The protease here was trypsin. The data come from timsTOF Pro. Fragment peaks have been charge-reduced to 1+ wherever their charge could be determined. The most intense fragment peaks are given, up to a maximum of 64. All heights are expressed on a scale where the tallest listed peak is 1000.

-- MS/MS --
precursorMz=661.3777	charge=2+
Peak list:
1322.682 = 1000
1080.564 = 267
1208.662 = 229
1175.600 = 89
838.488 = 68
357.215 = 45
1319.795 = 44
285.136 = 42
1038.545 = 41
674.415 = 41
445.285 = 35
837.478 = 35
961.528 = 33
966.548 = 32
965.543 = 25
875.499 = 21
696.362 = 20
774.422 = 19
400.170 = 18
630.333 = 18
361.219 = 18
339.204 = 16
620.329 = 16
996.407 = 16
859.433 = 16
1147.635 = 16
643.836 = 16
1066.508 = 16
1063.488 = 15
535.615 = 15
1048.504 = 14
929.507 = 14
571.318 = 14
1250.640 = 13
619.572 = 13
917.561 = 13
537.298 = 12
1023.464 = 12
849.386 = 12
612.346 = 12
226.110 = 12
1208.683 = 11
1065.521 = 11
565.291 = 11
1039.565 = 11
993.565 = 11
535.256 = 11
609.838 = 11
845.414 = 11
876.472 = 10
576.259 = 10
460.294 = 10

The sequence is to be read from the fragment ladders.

The precursor ion at m/z 661.3777 carries charge 2+, so its neutral mass is 1320.741 Da.

Beginning at water plus a proton (19.018), read the y ions from the C-terminus:
y ion 361.219: +342.201 = an unresolved gap
y ion 460.294: +99.075 = V
y ion 674.415: +214.121 = a gap, perhaps L/I + T
y ion 837.478: +163.063 = Y
y ion 965.543: +128.065 = Q
y ion 1080.564: +115.021 = D
y ion 1208.662: +128.098 = K
Gap from the last y ion to MH+: 113.09 = L/I

From the N-terminus, the b series, with one proton (1.007) as its origin:
b ion 357.215: +356.208 = an unresolved gap
b ion 961.528: +604.313 = an unresolved gap
b ion 1147.635: +186.107 = a gap, perhaps S + V
From the last b ion to the whole peptide (MH+, less water): 156.10 = R

Sequence with mass gaps: LKDQY<214.121>V<186.107>R. Any L could be I.

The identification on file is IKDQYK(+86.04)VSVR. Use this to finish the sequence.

214.121: K(+86.04), 214.132 by calculation
186.107: SV, 186.100 by calculation
Total: 1320.740 Da calculated, 1320.741 Da from the precursor.

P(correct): 90%
Marked peaks:
339.204 → b3-H2O
357.215 → b3
361.219 → y3
460.294 → y4
630.333 → b5-H2O
674.415 → y5
837.478 → y6
961.528 → b7
965.543 → y7
1080.564 → y8
1147.635 → b9
1208.662 → y9